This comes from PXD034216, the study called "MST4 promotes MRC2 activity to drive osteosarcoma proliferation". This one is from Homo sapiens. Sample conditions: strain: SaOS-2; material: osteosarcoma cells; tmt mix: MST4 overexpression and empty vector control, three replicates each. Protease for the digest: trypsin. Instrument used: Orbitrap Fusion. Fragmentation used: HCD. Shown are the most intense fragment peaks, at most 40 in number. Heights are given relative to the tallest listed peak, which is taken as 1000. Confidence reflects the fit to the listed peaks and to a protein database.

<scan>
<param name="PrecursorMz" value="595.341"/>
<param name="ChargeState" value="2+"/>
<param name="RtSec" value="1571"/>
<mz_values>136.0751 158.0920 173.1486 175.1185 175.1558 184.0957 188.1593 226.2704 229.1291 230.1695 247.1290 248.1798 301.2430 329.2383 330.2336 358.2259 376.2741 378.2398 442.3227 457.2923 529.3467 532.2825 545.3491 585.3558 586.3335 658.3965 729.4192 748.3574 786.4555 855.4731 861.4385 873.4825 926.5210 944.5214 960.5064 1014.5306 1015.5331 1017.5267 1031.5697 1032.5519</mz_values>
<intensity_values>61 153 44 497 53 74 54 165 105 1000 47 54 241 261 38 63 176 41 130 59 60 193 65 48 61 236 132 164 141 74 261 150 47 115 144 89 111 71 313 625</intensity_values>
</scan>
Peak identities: y1 = 175.12, y6 = 532.28, y8 = 748.36, y9 = 861.44, b1 = 329.24, b2 = 442.32, b4 = 658.40, b6 = 786.46, b7 = 873.48, b8 = 944.52, y1-NH3 = 158.09, y2-NH3 = 229.13, b7-H2O = 855.47, b8-H2O = 926.52, a1 = 301.24, prec-H2O++ = 586.33, cleaved tag = 230.17
First choice: (+229.16)-VLSEAGSAAR (confident, 99%)
Calculated monoisotopic mass: 1188.6665 Da | Source protein: Zinc finger protein Rlf (RLF, Q13129) | Position in protein: 1397-1406 | Taxon: Homo sapiens | Precursor neutral mass: 1188.667 Da